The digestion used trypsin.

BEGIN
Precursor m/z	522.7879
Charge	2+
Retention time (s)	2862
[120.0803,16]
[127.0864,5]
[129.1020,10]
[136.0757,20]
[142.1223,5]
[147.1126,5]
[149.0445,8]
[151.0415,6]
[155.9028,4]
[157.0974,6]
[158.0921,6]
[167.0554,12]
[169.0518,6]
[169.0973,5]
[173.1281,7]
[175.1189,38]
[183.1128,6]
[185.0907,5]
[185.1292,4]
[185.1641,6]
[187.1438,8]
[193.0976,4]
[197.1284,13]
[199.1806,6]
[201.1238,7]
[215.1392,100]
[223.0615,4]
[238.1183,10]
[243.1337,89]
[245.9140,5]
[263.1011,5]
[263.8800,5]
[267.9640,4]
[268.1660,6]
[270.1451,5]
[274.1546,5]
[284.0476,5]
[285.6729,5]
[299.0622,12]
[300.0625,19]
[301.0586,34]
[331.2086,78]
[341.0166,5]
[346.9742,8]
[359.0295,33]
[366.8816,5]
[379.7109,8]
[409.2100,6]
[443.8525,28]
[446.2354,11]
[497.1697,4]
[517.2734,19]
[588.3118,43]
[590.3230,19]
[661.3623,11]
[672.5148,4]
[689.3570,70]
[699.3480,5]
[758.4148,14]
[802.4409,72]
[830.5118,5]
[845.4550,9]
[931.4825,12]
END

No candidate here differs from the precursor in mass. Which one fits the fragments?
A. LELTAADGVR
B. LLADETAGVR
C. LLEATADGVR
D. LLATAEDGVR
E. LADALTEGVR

The answer is A. Per candidate, the matched b and y ions number 9 for A, 3 for B, 6 for C, 4 for D and 4 for E.

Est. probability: 99%
Labelled peaks:
- y1, 175.1189
- y3, 331.2086
- y4, 446.2354
- y5, 517.2734
- y6, 588.3118
- y7, 689.3570
- y8, 802.4409
- y9, 931.4825
- b2, 243.1337
- y1-NH3, 158.0921
- a2, 215.1392
- GV-CO internal, 129.1020
- GV internal, 157.0974